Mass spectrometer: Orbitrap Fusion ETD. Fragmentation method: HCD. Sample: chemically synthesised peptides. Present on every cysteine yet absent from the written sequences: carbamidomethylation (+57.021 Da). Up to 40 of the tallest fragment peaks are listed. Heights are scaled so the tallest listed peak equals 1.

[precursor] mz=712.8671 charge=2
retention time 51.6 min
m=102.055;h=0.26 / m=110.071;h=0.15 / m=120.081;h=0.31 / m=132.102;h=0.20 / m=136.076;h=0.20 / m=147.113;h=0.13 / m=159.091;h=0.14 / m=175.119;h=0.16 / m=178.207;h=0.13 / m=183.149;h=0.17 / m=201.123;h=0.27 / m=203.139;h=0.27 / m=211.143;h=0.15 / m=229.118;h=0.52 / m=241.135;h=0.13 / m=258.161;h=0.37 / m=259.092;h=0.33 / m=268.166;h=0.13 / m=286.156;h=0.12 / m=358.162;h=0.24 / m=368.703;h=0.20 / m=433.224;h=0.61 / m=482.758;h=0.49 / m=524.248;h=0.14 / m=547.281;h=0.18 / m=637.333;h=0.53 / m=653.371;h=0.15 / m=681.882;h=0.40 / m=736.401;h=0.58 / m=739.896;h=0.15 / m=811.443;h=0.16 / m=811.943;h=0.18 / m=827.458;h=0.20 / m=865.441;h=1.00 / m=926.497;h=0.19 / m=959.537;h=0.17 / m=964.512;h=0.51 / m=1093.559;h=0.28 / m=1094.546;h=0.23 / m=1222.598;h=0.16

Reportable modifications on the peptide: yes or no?
No, nothing to report.

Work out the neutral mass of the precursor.
Mass (neutral) 1423.720 Da, computed as (m/z − 1.00728) × 2.

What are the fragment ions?
132.10 [y(1)], 203.14 [y(2)], 524.25 [b(5)], 637.33 [b(6)], 736.40 [b(7)], 368.70 [b(7)++], 865.44 [b(8)], 433.22 [b(8)++], 964.51 [b(9)], 482.76 [b(9)++], 1093.56 [b(10)], 547.28 [b(10)++], 1222.60 [b(11)], 201.12 [int LS], 229.12 [int VE], 259.09 [int EE], 358.16 [int EVE], 102.06 [Imm-E], 110.07 [Imm-H], 1094.55 [b(10) 13C]

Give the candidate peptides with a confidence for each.
  HLSDAIVEVEEAL: 0.99

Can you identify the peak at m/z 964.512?
m/z 964.512 is identified as b(9), representing the first 9 residues (HLSDAIVEV), charge 1+.

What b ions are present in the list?
b5, b6, b7, b8, b9, b10 and b11.

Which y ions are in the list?
y1 and y2.

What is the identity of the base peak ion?
The peak at m/z 865.441 is assigned to b(8), which represents the first 8 residues (HLSDAIVE), charge 1+.